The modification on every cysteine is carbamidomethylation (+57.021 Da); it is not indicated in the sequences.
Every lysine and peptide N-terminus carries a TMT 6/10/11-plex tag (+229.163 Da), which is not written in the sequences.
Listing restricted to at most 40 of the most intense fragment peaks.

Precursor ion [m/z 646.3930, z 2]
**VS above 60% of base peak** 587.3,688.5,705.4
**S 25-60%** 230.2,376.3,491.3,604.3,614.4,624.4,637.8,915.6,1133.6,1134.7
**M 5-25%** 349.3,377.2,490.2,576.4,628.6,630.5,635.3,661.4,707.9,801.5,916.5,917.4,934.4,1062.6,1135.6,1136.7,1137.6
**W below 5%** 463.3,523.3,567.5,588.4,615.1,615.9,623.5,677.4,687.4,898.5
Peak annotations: 587.3 = y3+, 705.4 = b4+, 688.5 = y4+, 637.8 = prec-H2O++, 604.3 = b3+, 915.6 = y6+, 491.3 = b2+, 376.3 = y1+, 576.4 = a3+, 801.5 = y5+, 349.3 = a1+, 490.2 = y2+, 677.4 = a4+, 588.4 = y3+ iso1, 463.3 = a2+, 687.4 = b4-H2O+
Hits:
  FNITPNK: 0.99
PTMs: only the fixed ones | Error: +1.0 ppm | Backbone bonds with an ion: 6 of 6 | Protein match: Nuclear receptor coactivator 7 (NCOA7, Q8NI08)

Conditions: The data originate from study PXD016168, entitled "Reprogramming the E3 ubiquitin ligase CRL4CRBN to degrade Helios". Taxonomy: Homo sapiens. Recorded for this sample: run type: fraction series; strain: Jurkat; material: cells; health: T-cell acute lymphoblastic leukemia cell line; time: 4 hours; tmt channels: vehicle (DMSO) x3, ALV1 1 µM, ALV2 1 µM; fraction: 5. Cleaved with trypsin. Fragment spectra were generated by CID and measured on Orbitrap Fusion Lumos. Fragment masses are of low resolution, good to about 0.5 m/z.